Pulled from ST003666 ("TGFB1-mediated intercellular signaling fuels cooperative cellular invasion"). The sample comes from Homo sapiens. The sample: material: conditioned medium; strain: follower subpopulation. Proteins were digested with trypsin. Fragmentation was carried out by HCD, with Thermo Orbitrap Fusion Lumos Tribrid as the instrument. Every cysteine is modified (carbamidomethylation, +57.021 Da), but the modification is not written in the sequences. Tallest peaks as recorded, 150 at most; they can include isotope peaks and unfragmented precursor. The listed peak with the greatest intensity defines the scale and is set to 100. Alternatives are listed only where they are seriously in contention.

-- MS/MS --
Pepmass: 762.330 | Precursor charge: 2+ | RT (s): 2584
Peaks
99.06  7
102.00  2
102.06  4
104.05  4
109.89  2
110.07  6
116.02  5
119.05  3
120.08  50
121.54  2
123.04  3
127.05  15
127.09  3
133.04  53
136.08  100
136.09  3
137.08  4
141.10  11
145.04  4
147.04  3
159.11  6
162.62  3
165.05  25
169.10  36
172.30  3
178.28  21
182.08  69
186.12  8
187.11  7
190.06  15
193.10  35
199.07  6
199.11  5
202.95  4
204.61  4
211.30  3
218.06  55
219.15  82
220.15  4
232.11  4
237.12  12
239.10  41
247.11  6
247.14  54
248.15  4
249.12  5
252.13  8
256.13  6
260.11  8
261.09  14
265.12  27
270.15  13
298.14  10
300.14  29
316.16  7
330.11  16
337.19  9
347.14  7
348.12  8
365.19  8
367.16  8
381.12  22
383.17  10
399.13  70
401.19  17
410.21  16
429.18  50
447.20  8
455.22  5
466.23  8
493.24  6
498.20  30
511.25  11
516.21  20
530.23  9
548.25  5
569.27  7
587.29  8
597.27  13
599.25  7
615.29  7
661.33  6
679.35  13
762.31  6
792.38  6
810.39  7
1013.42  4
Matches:
1. FVYTPAMESVCGY - 0.99
Protein: Metalloproteinase inhibitor 1 (TIMP1, P01033)
Specificity: one end was not made by the enzyme
Marked peaks:
m/z 182.08: y1
m/z 239.10: y2
m/z 399.13: y3
m/z 498.20: y4
m/z 247.14: b2
m/z 410.21: b3
m/z 511.25: b4
m/z 679.35: b6
m/z 810.39: b7
m/z 381.12: y3-H2O
m/z 493.24: b4-H2O
m/z 661.33: b6-H2O
m/z 792.38: b7-H2O
m/z 219.15: a2
m/z 141.10: int(PA-CO)
m/z 159.11: int(SV-CO)
m/z 169.10: int(PA)
m/z 187.11: int(SV)
m/z 190.06: int(CG-CO)
m/z 199.11: int(TP)
m/z 218.06: int(CG)
m/z 237.12: int(YT-CO)
m/z 252.13: int(TPA-H2O)
m/z 260.11: int(VC)
m/z 261.09: int(ME)
m/z 265.12: int(YT)
m/z 270.15: int(TPA)
m/z 300.14: int(PAM)
m/z 330.11: int(MES-H2O)
m/z 347.14: int(SVC)
m/z 348.12: int(MES)
m/z 401.19: int(TPAM)
m/z 429.18: int(PAME)
m/z 516.21: int(PAMES)
m/z 615.29: int(PAMESV)
m/z 102.06: imm E
m/z 104.05: imm M
m/z 120.08: imm F
m/z 133.04: imm C(cam)
m/z 136.08: imm Y
m/z 137.08: imm Y isotope
m/z 220.15: a2 isotope
m/z 248.15: b2 isotope